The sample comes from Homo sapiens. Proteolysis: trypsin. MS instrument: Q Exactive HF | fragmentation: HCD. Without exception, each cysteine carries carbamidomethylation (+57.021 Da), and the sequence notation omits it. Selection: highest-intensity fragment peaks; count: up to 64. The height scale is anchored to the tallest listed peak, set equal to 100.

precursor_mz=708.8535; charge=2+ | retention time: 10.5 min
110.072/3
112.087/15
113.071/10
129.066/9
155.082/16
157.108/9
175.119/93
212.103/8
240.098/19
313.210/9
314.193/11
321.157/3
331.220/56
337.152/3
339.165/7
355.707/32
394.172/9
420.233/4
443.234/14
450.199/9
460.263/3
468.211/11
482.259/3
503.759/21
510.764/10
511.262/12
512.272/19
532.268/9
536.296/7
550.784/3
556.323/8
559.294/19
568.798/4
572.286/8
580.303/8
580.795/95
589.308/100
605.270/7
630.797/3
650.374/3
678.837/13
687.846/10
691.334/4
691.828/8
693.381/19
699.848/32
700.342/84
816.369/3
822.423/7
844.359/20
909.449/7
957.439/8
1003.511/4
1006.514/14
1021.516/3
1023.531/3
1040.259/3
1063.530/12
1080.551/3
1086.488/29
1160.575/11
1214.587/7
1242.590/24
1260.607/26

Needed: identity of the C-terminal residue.
Arginine (R).

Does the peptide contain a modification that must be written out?
Reportable modification: yes; cyclisation to pyroglutamate on the N-terminus.

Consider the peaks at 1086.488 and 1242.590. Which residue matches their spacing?
A residue mass of 156.101, that of arginine (R), matches the observed gap of 156.102.

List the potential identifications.
[Gln->pyro-Glu]-QQPGPSEHIERR (0.99)

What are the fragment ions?
- H immonium, 110.072
- R-NH3 immonium, 112.087
- int PG, 155.082
- y1-H2O, 157.108
- y1, 175.119
- a2, 212.103
- b2, 240.098
- y2-H2O, 313.210
- y2-NH3, 314.193
- y2, 331.220
- b3, 337.152
- int PGPS, 339.165
- b4, 394.172
- y6++, 420.233
- y3-NH3, 443.234
- y3, 460.263
- int PGPSE, 468.211
- y8-NH3++, 503.759
- y8++, 512.272
- y9-NH3++, 532.268
- int HIER, 536.296
- y4-NH3, 556.323
- y10-H2O++, 580.303
- y10-NH3++, 580.795
- y10++, 589.308
- int PGPSEH, 605.270
- y5-NH3, 693.381
- prec-H2O++, 699.848
- prec-NH3++, 700.342
- a8, 816.369
- y6-NH3, 822.423
- b8, 844.359
- y7-NH3, 909.449
- b9, 957.439
- y8-NH3, 1006.514
- y8, 1023.531
- y9-NH3, 1063.530
- y9, 1080.551
- b10, 1086.488
- y10-NH3, 1160.575
- a11, 1214.587
- b11, 1242.590

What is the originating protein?
Vasodilator-stimulated phosphoprotein (VASP, P50552), residues 144 to 155.

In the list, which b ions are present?
b2, b3, b4, b8, b9, b10 and b11.

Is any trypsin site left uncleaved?
Missed after R11; count 1.